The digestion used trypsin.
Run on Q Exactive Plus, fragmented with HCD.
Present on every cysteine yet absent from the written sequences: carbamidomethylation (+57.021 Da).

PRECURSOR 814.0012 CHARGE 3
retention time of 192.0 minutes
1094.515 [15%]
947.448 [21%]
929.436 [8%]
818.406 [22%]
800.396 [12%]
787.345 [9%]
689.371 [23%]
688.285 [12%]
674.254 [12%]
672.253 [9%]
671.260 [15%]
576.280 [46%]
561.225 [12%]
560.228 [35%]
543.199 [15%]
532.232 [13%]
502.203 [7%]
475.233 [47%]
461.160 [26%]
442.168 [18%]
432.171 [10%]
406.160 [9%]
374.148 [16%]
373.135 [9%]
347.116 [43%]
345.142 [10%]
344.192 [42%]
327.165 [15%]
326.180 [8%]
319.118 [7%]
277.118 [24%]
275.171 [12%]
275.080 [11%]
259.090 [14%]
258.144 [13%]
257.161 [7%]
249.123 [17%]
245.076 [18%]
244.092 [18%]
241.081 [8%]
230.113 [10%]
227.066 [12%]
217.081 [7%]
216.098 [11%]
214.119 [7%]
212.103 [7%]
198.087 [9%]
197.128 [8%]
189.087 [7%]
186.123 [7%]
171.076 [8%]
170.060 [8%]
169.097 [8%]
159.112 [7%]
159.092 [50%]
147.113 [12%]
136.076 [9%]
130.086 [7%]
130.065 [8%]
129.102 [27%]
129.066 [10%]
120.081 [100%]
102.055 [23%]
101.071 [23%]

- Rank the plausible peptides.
  WCNVQSTQDEFEELTMS(+79.97)QK
How sure: 0.99

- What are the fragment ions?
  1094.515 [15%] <y9-H3PO4>
947.448 [21%] <y8-H3PO4>
929.436 [8%] <none>
818.406 [22%] <y7-H3PO4>
800.396 [12%] <none>
787.345 [9%] <y6>
689.371 [23%] <none>
688.285 [12%] <b5>
674.254 [12%] <y5>
672.253 [9%] <none>
671.260 [15%] <b5-NH3>
576.280 [46%] <y5-H3PO4>
561.225 [12%] <none>
560.228 [35%] <b4>
543.199 [15%] <b4-NH3>
532.232 [13%] <a4>
502.203 [7%] <internal CNVQ>
475.233 [47%] <y4-H3PO4>
461.160 [26%] <b3>
442.168 [18%] <y3>
432.171 [10%] <internal STQD>
406.160 [9%] <internal EFE>
374.148 [16%] <internal CNV>
373.135 [9%] <internal QDE>
347.116 [43%] <b2>
345.142 [10%] <internal TQD>
344.192 [42%] <y3-H3PO4>
327.165 [15%] <none>
326.180 [8%] <none>
319.118 [7%] <a2>
277.118 [24%] <internal EF>
275.171 [12%] <y2>
275.080 [11%] <internal CN>
259.090 [14%] <internal EE>
258.144 [13%] <y2-NH3>
257.161 [7%] <y2-H2O>
249.123 [17%] <internal EF-CO>
245.076 [18%] <internal DE>
244.092 [18%] <internal QD>
241.081 [8%] <internal EE-H2O>
230.113 [10%] <internal TQ>
227.066 [12%] <internal DE-H2O>
217.081 [7%] <internal DE-CO>
216.098 [11%] <internal QS>
214.119 [7%] <internal NV>
212.103 [7%] <internal TQ-H2O>
198.087 [9%] <internal QS-H2O>
197.128 [8%] <none>
189.087 [7%] <internal ST>
186.123 [7%] <internal NV-CO>
171.076 [8%] <internal ST-H2O>
170.060 [8%] <none>
169.097 [8%] <none>
159.112 [7%] <none>
159.092 [50%] <immonium W>
147.113 [12%] <y1>
136.076 [9%] <none>
130.086 [7%] <y1-NH3>
130.065 [8%] <none>
129.102 [27%] <y1-H2O>
129.066 [10%] <none>
120.081 [100%] <immonium F>
102.055 [23%] <immonium E>
101.071 [23%] <immonium Q>

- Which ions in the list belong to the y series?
  y1, y2, y3, y5 and y6.

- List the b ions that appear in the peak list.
  b2, b3, b4 and b5.

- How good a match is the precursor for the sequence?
  Theory gives m/z 813.9993; the error is then +2.4 ppm.